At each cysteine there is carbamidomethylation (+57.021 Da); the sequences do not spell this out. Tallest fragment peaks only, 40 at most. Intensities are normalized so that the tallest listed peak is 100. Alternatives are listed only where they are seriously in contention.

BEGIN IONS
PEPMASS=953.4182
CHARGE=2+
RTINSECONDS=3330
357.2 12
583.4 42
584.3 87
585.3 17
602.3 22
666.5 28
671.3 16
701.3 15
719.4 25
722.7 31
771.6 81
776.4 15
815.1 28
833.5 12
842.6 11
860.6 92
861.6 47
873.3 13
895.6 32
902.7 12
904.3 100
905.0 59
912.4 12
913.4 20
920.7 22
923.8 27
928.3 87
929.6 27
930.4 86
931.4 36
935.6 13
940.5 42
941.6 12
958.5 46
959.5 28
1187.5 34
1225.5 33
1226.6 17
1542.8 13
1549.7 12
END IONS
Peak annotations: y3 +PLK (357.2), y5 +PE (583.4), y8 +PPT[+79.9663] (958.5), y11 +GGD (1187.5), y14++ +PQE (771.6), y15++ +S (815.1), b7 (719.4), b8 +G (776.4), b9 +G (833.5), b15 (1549.7), y6-H3PO4 (666.5), y8-H3PO4 (860.6), b7-H2O (701.3), b10-H2O (930.4), b13-H3PO4 (1225.5), y14-H3PO4++ or y13++ (722.7), prec-H3PO4++ (904.3), b10-H2O iso1 (931.4), y8 iso1 (959.5), b13-H3PO4 iso1 (1226.6)
Putative peptide: GGYSPQEGGDPPT[+79.9663]PEPLK (99%)
PTMs: phosphorylation on T13 | Elemental formula: C80H121N20O32P | Calculated monoisotopic mass: 1904.8193 Da | Precursor mass error: +1.3 ppm | Explained intensity: 57% | Backbone bonds with an ion: 8 of 17 | Protein's organism: Mus musculus | Order not fixed by the main ion series: G1-Y3, P5-E7, P11-T13, P14-E15, P16-K18

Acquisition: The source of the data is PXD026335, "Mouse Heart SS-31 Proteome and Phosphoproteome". Taxon: Mus musculus. Recorded for this sample: material: heart; extract: phosphopeptide enrichment (Fe-IMAC); method: LTQ Orbitrap Velos, CID ion trap MS/MS. For digestion, trypsin was used. How were the ions fragmented? By CID. MS2 resolution: low (0.5 m/z tolerance).